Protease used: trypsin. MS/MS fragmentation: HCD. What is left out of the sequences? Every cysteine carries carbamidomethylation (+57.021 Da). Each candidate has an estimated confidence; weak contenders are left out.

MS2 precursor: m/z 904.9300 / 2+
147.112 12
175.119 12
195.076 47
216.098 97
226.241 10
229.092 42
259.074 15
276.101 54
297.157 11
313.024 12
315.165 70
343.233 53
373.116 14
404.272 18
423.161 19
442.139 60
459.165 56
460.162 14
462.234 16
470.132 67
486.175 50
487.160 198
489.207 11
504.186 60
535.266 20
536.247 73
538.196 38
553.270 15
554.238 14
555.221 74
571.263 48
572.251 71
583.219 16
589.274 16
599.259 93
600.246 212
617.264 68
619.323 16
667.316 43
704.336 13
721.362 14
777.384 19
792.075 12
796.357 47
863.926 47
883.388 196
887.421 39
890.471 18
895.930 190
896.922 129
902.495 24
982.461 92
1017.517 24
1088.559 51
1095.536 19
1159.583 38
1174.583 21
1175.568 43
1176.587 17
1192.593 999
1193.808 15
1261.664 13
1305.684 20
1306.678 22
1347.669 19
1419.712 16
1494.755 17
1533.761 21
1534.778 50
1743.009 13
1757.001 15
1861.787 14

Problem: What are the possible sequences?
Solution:
1. QM(ox)NNIPLVSETNNYR, probability 98%

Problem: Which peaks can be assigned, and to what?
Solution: 175.119: y1, 667.316: y5, 796.357: y6, 883.388: y7, 982.461: y8, 1095.536: y9, 1192.593: y10, 1305.684: y11, 1419.712: y12, 1533.761: y13, 276.101: b2, 504.186: b4, 617.264: b5, 1174.583: y10-H2O, 1175.568: y10-NH3, 259.074: b2-NH3, 373.116: b3-NH3, 486.175: b4-H2O, 487.160: b4-NH3, 553.270: b5-CH4SO, 599.259: b5-H2O, 600.246: b5-NH3, 589.274: a5, 895.930: parent-H2O²⁺, 216.098: int. TN, 229.092: int. NN, 1306.678: y11+i

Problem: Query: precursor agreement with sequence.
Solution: The theoretical m/z is 904.9334, which gives an error of -3.8 ppm.

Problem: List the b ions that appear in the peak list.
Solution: b2, b4 and b5.